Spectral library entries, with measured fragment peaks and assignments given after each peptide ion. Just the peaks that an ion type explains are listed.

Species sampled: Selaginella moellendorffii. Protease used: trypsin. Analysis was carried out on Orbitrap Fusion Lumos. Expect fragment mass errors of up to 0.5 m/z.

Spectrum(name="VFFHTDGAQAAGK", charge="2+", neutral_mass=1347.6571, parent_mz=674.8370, mzs=[247.24,469.47,474.41,478.56,503.50,531.40,532.44,543.01,552.00,602.44,603.38,625.59,632.54,665.88,717.65,718.65,747.54,748.61,800.50,818.63,819.59,875.64,937.69,955.76,956.73,1003.77,1004.72,1074.78,1075.83,1102.87,1103.80,1127.76,1145.78,1146.87,1202.85], intensities=[2.7,12.1,2.8,29.9,7.0,8.9,2.5,23.7,41.8,11.7,3.9,18.8,7.7,100.0,18.7,4.1,8.1,2.1,5.0,42.1,13.6,3.4,4.0,17.1,9.0,5.8,2.5,5.7,2.3,9.2,5.5,2.2,11.9,6.6,4.1], annotation=["b2","y10-H2O²⁺","y5","y10²⁺","a4","b4","b4+i","y11-H2O²⁺","y11²⁺","y7","y7+i","y12²⁺","b5","parent-H2O²⁺","y8","y8+i","b6","b6+i","y9-H2O","y9","y9+i","b8","y10-H2O","y10","y10+i","b9","b9+i","b10","b10+i","y11","y11+i","b11-H2O","b11","b11+i","b12"])
ID confidence: 0.99

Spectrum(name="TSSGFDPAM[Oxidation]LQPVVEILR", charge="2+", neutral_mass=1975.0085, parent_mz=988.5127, mzs=[530.44,595.47,691.63,825.75,826.81,894.78,953.77,954.66,1023.73,1066.83,1067.66,1151.84,1152.83,1214.02,1382.09,1383.08,1447.01,1497.07], intensities=[11.8,13.9,31.5,100.0,28.2,41.7,33.5,17.9,11.6,29.8,12.0,39.2,17.0,18.7,97.0,31.9,12.9,18.7], annotation=["y4","b6","y12²⁺","y7","y7+i","y16²⁺","y8","y8+i","b10","y9","y9+i","b11","b11+i","y10","y12","y12+i","b14","y13"])
ID confidence: 0.99

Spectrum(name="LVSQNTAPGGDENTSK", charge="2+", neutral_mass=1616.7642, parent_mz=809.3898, mzs=[428.30,578.54,643.47,686.64,696.57,697.55,698.61,703.52,714.59,800.64,886.64,887.77,904.62,905.73,975.64,976.76,1076.72,1077.77], intensities=[3.2,4.2,3.0,3.5,11.1,24.3,2.3,13.8,19.7,17.3,5.8,2.5,100.0,28.1,20.0,6.4,4.9,2.3], annotation=["b4","y5","b6","a7","b7-H2O","b7-NH3","b7-NH3+i","y14²⁺","b7","parent-H2O²⁺","y9-H2O","y9-H2O+i","y9","y9+i","y10","y10+i","y11","y11+i"])
ID confidence: 0.99